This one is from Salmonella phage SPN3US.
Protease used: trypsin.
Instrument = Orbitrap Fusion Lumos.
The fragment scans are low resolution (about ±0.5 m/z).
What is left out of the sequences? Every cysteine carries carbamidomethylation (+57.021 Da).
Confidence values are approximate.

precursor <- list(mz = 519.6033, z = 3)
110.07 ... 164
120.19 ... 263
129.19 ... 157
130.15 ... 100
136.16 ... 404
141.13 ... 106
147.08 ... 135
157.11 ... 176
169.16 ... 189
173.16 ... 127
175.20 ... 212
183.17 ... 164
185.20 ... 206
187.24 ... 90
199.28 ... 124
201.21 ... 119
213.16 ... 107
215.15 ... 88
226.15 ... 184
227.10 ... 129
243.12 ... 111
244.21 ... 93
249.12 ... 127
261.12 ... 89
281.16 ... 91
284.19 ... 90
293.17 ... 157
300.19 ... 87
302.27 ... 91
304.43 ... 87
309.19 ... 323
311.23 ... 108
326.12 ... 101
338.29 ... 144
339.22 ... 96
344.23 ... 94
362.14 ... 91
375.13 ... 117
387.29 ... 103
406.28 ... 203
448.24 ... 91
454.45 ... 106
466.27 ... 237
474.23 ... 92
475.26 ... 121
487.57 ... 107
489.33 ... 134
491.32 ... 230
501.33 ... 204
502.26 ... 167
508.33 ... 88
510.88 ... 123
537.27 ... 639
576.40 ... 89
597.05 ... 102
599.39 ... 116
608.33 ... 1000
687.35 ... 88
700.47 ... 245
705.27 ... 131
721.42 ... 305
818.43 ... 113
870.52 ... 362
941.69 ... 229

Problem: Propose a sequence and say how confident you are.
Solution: ETLYESLLAAQYR
Chance of being right: 0.99

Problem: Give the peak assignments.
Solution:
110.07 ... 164 ?
120.19 ... 263 ?
129.19 ... 157 ?
130.15 ... 100 ?
136.16 ... 404 imm(Y)
141.13 ... 106 ?
147.08 ... 135 ?
157.11 ... 176 y1-18
169.16 ... 189 ?
173.16 ... 127 ?
175.20 ... 212 y1
183.17 ... 164 ?
185.20 ... 206 ?
187.24 ... 90 ?
199.28 ... 124 ?
201.21 ... 119 ?
213.16 ... 107 b2-18
215.15 ... 88 ?
226.15 ... 184 ?
227.10 ... 129 ?
243.12 ... 111 ?
244.21 ... 93 ?
249.12 ... 127 ?
261.12 ... 89 ?
281.16 ... 91 ?
284.19 ... 90 ?
293.17 ... 157 ?
300.19 ... 87 ?
302.27 ... 91 ?
304.43 ... 87 ?
309.19 ... 323 ?
311.23 ... 108 ?
326.12 ... 101 ?
338.29 ... 144 y2
339.22 ... 96 ?
344.23 ... 94 b3
362.14 ... 91 b6(2+)
375.13 ... 117 ?
387.29 ... 103 ?
406.28 ... 203 ?
448.24 ... 91 y3-18
454.45 ... 106 ?
466.27 ... 237 y3
474.23 ... 92 ?
475.26 ... 121 b8(2+)
487.57 ... 107 ?
489.33 ... 134 ?
491.32 ... 230 ?
501.33 ... 204 ?
502.26 ... 167 ?
508.33 ... 88 ?
510.88 ... 123 b9(2+)
537.27 ... 639 y4
576.40 ... 89 ?
597.05 ... 102 ?
599.39 ... 116 ?
608.33 ... 1000 y5
687.35 ... 88 ?
700.47 ... 245 ?
705.27 ... 131 ?
721.42 ... 305 y6
818.43 ... 113 b7-18
870.52 ... 362 ?
941.69 ... 229 ?

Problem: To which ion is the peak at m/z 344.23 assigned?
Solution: The ion at m/z 344.23 is b3, corresponding to the first 3 residues (ETL), charge 1+.